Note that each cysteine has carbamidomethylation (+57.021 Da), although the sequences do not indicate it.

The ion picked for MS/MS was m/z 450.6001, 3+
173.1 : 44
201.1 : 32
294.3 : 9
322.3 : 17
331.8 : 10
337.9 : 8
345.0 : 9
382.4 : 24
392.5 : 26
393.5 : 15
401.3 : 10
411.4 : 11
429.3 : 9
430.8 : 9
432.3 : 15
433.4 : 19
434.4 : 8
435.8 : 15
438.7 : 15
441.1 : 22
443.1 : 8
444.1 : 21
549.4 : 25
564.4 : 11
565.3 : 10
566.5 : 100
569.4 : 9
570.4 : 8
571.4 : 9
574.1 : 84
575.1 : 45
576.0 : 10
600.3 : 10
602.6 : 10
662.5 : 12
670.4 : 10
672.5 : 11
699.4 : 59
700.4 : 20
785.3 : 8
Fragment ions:
549.4,y5
662.5,y6 +I
331.8,y6(2+)
382.4,y7(2+) +T
438.7,y8(2+) +L
201.1,b2 +TV
294.3,b6(2+)
345.0,b7(2+) +T
401.3,b8(2+) +I
602.6,b12(2+)
566.5,y11-18(2+)
569.4,b6-18
670.4,b7-18
392.5,b8-18(2+)
443.1,b9-18(2+)
173.1,a2
Peptide call: TVVSSLTITSLTK
Confidence: 90%
Modified residues: none
Formula: C59H108N14O21
Calculated mass: 1348.7813 Da
Precursor mass error: -2.1 ppm
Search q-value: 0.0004

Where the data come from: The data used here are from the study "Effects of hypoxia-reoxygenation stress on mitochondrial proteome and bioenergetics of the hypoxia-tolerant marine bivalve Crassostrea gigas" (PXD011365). The material is from Magallana gigas. Conditions of this sample: material: gill mitochondria; extract: phosphoprotein-enriched mitochondrial proteins. Protease used: trypsin. Low-resolution MS/MS; allow 0.5 m/z on fragment masses.